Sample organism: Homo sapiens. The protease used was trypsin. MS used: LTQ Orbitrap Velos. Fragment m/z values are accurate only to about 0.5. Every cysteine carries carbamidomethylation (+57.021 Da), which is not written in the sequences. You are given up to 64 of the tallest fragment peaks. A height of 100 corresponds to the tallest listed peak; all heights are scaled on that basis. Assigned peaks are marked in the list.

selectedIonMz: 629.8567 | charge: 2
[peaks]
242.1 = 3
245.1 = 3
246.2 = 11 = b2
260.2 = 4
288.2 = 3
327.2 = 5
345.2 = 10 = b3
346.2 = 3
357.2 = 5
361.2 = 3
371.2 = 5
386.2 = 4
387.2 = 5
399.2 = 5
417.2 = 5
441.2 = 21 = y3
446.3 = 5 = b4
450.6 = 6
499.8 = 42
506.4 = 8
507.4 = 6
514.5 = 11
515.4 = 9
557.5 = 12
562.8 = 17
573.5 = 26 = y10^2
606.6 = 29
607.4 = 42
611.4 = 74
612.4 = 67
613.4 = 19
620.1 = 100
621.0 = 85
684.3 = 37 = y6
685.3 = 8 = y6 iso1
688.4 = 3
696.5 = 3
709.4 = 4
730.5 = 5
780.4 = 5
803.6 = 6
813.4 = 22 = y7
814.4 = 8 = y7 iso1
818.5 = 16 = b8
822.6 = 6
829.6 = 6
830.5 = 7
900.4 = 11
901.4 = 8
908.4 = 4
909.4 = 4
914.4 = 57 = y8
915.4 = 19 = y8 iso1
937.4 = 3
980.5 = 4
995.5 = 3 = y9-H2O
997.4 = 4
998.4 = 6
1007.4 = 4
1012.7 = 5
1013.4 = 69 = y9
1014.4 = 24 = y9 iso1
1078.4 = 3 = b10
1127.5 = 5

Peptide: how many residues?
Peptide length = 11 residues.

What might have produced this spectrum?
LK(+4)VTEGGEPYR(+6)
ID confidence: 99%

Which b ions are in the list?
b2, b3, b4, b8 and b10.

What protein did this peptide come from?
Neutral alpha-glucosidase AB (GANAB, Q14697), residues 268 to 278.

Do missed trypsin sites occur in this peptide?
Missed sites: 0.